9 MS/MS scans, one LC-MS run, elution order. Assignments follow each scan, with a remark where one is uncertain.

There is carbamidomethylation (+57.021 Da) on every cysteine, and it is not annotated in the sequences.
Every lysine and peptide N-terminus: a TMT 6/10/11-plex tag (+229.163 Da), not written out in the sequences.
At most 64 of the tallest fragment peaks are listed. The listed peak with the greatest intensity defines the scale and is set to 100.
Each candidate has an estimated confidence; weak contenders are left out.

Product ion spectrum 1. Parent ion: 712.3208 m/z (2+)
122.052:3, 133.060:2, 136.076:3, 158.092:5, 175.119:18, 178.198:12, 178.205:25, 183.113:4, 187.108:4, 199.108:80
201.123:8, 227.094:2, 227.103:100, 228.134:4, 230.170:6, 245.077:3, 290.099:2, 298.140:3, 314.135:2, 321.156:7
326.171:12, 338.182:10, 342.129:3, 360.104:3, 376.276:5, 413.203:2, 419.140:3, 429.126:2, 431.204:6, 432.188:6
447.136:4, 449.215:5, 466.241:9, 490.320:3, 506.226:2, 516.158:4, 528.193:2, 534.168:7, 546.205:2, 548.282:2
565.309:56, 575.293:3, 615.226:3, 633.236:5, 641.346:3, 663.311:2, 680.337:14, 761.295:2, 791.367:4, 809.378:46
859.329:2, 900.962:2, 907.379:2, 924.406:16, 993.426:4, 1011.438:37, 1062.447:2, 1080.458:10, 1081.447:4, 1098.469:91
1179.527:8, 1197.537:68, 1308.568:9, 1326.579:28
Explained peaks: none
Hits: not identified
Precursor neutral mass: 1422.627 Da

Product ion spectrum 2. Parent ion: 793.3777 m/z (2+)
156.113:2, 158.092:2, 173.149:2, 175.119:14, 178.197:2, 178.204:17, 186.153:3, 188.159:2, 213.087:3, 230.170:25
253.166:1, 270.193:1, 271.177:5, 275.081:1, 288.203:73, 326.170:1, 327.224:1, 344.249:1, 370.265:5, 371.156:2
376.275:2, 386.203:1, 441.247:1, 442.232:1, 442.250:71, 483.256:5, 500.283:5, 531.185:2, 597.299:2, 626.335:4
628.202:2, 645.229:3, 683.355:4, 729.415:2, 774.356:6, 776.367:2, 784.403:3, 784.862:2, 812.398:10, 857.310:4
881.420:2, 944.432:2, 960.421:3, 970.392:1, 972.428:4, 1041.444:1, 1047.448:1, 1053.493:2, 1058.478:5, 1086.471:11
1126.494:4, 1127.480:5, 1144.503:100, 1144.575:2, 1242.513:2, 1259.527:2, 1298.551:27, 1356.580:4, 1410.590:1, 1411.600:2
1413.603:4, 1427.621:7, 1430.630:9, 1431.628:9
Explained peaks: none
Hits: unassigned
Precursor neutral mass: 1584.741 Da

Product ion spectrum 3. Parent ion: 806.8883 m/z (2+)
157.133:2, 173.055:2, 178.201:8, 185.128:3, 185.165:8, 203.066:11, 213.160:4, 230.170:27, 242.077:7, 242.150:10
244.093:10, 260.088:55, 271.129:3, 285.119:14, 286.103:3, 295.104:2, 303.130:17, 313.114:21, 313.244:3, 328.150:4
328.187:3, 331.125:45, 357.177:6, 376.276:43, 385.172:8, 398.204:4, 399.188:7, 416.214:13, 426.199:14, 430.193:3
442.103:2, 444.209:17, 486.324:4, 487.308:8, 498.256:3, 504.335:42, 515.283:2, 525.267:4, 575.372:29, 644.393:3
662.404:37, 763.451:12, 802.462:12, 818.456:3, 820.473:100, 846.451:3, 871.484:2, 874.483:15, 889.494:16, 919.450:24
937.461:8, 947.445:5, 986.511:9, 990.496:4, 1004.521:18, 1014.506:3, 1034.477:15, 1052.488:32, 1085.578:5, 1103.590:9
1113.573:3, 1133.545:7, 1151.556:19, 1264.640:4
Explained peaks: none
Hits: no reliable match
Precursor neutral mass: 1611.762 Da

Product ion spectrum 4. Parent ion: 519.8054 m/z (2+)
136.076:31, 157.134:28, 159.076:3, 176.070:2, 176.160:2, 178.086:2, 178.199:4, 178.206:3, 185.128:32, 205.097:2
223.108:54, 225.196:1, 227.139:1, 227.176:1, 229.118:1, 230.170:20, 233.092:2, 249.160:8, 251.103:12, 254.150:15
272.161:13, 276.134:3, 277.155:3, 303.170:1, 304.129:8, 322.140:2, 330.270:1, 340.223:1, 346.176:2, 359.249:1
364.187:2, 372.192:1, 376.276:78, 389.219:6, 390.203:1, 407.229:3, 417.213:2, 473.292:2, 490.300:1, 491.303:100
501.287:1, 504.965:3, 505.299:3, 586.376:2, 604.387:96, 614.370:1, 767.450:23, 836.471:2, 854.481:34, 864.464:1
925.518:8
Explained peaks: none
Hits: none found
Precursor neutral mass: 1037.596 Da

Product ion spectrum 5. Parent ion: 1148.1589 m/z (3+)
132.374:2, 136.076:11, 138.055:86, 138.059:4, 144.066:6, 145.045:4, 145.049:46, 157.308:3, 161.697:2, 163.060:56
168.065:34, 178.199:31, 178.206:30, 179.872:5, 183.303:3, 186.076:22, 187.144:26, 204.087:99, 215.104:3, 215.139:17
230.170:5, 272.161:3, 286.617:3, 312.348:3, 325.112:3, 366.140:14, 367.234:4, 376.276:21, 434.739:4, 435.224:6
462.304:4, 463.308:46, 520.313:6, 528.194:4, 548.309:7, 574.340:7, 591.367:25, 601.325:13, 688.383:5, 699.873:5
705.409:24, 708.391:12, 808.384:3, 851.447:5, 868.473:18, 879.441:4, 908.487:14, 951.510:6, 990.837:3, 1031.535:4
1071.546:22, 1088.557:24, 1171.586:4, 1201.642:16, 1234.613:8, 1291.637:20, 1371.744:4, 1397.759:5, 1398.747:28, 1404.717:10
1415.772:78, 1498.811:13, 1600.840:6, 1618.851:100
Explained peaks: none
Hits: none found
Precursor neutral mass: 3441.455 Da

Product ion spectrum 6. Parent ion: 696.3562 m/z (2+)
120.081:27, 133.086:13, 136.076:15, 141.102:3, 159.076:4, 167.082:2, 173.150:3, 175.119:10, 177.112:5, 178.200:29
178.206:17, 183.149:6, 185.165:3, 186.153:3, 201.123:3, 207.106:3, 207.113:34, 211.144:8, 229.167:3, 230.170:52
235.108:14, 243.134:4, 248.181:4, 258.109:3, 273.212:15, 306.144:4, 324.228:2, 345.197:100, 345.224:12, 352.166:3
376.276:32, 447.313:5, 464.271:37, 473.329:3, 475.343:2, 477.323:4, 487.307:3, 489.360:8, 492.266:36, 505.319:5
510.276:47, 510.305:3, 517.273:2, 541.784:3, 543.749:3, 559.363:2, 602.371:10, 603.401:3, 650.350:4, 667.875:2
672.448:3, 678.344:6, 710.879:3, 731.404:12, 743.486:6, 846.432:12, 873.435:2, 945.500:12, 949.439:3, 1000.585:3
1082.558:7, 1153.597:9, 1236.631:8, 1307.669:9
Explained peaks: none
Hits: no confident match
Precursor neutral mass: 1390.698 Da

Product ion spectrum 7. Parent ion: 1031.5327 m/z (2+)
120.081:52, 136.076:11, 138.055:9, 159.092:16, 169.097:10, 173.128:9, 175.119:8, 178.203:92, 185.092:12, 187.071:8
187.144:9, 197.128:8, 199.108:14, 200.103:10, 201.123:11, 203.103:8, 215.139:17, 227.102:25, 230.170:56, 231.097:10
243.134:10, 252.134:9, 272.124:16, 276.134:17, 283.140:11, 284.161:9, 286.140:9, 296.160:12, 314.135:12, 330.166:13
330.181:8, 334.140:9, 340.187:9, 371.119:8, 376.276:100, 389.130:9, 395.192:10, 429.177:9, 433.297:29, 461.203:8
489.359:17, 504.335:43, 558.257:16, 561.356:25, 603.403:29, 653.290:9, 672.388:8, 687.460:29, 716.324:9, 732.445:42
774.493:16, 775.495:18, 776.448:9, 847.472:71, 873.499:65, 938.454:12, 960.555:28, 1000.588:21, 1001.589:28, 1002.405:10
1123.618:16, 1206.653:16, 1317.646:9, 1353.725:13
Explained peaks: none
Hits: unidentified
Precursor neutral mass: 2061.051 Da

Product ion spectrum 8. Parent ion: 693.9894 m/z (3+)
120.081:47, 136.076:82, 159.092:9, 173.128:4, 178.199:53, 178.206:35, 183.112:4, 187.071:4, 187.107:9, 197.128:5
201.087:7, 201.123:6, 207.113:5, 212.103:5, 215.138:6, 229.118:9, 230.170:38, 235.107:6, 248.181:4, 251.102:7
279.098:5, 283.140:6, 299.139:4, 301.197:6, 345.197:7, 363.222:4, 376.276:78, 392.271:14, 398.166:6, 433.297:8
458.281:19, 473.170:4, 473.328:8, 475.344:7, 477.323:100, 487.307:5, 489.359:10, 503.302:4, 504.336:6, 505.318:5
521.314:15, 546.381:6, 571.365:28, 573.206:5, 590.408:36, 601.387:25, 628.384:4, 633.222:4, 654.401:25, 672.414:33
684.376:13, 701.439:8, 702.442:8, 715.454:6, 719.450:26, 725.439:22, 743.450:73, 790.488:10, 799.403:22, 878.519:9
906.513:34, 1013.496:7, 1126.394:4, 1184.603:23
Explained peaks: none
Hits: none found
Precursor neutral mass: 2078.946 Da

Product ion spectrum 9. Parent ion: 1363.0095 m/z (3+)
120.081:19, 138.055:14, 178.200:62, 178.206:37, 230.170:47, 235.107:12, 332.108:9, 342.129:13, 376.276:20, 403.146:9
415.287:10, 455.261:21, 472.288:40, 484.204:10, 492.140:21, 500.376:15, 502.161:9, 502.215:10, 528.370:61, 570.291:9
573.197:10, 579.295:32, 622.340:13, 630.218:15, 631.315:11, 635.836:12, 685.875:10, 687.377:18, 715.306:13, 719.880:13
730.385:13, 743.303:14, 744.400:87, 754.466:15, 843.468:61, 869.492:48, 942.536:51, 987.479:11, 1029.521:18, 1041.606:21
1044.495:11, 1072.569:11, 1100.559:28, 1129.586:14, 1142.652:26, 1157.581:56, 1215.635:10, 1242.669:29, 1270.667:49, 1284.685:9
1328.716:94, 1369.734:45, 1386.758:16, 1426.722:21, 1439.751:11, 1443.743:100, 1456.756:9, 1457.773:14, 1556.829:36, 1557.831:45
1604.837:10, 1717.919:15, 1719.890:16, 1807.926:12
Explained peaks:
mz,ion
1044.50,y8
1157.58,y9 +L
579.30,y9²⁺
1270.67,y10 +L
635.84,y10²⁺
570.29,y9-H2O²⁺
120.08,F immonium
Hits: {"NFNLAAVSPPSTESQIHSCTM(+15.99)LEGLLFPAEYYVR": "toss-up, 45%", "PVALPSSCVTTGAMCHVSGWGTTNKPWDPFPDR": "long shot, 20%"}
Different peptides fit this precursor.
Precursor neutral mass: 4086.007 Da

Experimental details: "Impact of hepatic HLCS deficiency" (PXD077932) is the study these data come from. Species of origin: Mus musculus. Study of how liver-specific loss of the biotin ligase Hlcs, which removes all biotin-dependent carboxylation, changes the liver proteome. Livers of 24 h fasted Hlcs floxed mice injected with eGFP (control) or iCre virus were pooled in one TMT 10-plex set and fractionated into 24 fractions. Digested with trypsin. Note that the data were acquired on Orbitrap Fusion Lumos with HCD fragmentation.